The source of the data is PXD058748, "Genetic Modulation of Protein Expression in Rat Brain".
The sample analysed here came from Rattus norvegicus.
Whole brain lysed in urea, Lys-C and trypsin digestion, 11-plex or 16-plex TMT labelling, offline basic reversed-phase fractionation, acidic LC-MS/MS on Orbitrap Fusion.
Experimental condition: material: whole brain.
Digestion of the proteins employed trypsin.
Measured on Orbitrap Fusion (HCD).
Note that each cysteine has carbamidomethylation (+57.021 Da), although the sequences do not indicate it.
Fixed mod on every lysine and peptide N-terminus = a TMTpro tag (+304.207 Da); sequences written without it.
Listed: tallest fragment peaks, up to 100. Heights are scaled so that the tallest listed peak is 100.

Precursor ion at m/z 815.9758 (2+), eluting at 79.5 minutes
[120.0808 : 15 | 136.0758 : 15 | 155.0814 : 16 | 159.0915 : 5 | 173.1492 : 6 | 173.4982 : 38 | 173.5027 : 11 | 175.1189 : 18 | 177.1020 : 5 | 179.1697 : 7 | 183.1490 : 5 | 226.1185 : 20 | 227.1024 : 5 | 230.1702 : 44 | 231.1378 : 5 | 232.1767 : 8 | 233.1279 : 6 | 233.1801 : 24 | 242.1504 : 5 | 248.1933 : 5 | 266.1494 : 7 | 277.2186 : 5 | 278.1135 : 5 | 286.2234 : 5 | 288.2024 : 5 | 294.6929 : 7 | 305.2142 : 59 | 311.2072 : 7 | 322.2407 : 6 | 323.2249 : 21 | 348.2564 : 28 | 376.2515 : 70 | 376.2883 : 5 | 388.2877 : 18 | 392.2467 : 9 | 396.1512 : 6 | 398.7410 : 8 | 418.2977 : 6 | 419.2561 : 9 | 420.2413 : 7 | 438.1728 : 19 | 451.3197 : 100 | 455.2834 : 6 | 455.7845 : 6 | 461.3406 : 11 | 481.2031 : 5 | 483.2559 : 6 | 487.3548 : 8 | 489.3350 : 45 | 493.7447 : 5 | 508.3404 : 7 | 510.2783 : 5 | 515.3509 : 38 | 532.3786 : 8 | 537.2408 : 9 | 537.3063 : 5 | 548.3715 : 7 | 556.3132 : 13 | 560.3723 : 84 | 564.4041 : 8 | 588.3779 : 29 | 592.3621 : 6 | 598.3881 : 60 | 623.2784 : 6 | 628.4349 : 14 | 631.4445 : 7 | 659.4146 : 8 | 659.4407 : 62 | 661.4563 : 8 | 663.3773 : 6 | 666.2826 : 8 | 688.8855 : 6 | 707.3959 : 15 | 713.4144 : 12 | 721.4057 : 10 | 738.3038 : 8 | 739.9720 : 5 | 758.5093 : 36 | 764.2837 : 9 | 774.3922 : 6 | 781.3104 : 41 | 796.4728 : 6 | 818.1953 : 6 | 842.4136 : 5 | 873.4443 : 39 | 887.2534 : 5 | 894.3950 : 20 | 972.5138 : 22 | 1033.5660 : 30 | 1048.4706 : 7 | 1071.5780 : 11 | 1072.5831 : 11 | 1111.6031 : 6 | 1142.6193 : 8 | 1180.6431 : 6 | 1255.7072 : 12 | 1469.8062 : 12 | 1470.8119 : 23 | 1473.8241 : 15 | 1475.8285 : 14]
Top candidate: ALAVVCDFK, 99%
Formula: C62[13C]14H125N13[15N]4O19S | Calculated mass: 1629.9409 Da | Precursor error: -2.4 ppm | Matched intensity: 47% | Cleavages seen: 8 of 8 | Source protein: Serine/threonine-protein kinase MRCK alpha (Cdc42bpa, O54874) | Position in protein: 1104-1112 | Protein's organism: Rattus norvegicus | Order not fixed by the main ion series: none
Marked peaks: 451.3197 -> y(1); 598.3881 -> y(2); 713.4144 -> y(3); 873.4443 -> y(4); 972.5138 -> y(5); 1071.5780 -> y(6); 1142.6193 -> y(7); 1255.7072 -> y(8); 376.2515 -> b(1); 489.3350 -> b(2); 560.3723 -> b(3); 659.4407 -> b(4); 758.5093 -> b(5); 1033.5660 -> b(7); 1180.6431 -> b(8); 348.2564 -> a(1); 461.3406 -> a(2); 532.3786 -> a(3); 631.4445 -> a(4); 120.0808 -> F immonium; 305.2142 -> cleaved tag; 1072.5831 -> y(6) 13C